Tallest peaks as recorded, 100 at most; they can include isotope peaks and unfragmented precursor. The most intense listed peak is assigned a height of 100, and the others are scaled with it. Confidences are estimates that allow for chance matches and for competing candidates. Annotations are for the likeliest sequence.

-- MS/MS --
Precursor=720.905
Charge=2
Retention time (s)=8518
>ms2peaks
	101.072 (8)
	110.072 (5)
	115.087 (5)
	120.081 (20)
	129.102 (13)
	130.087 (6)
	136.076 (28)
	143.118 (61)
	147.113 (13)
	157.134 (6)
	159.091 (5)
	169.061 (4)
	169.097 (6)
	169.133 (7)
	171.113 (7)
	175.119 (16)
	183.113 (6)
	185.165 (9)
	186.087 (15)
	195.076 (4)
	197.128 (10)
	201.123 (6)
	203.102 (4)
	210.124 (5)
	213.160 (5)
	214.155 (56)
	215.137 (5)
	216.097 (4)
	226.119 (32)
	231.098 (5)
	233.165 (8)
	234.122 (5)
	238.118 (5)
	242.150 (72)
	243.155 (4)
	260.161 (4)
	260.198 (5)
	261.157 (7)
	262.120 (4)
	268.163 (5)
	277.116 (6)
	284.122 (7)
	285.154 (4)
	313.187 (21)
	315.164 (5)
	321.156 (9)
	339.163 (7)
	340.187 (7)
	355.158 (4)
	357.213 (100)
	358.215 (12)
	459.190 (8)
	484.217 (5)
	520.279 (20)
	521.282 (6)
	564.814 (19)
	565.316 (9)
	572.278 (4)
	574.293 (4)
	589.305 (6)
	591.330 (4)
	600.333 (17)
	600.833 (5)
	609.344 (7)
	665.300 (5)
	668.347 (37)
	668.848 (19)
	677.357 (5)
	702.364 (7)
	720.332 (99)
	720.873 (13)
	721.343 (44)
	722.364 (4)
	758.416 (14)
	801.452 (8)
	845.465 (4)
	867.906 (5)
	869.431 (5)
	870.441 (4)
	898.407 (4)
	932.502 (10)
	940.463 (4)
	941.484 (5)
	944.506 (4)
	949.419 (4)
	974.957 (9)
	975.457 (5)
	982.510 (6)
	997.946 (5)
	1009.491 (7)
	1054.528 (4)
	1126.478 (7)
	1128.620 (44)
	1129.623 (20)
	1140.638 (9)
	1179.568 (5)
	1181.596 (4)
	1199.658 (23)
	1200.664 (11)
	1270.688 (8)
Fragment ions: 147.113 = y1 +K, 260.198 = y2 +L, 609.344 = y4 +WY, 845.465 = y6 +HV, 932.502 = y7 +S, 1128.620 = y9 +PV, 564.814 = y9 2+, 1199.658 = y10 +A, 600.333 = y10 2+, 1270.688 = y11 +A, 171.113 = b1 +[Carbamidomethyl]-L, 242.150 = b2 +A, 313.187 = b3 +A, 129.102 = y1-H2O, 130.087 = y1-NH3, 591.330 = y10-H2O 2+, 143.118 = a1, 214.155 = a2, 268.163 = int APV, 110.072 = imm H, 136.076 = imm Y, 159.091 = imm W, 243.155 = b2 isotope, 565.316 = y9 2+ isotope, 600.833 = y10 2+ isotope, 1129.623 = y9 isotope, 1200.664 = y10 isotope
Leading candidate: [Carbamidomethyl]-LAAPVSHVWYLK 85% or something unlisted 15%
Elemental formula: C70H105N17O16 | Share of listed intensity explained: 38% | Bond coverage: 8 of 11 | Observed mass: 1439.795 Da

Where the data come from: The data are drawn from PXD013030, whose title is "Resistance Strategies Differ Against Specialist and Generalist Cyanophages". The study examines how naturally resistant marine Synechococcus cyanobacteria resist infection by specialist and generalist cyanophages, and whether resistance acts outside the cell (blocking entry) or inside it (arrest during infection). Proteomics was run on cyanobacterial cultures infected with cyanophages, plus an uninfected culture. Sample conditions: organism: Synechococcus; treatment: cyanophage infection. The digesting enzyme was trypsin. Fragment spectra were generated by HCD and measured on Q Exactive.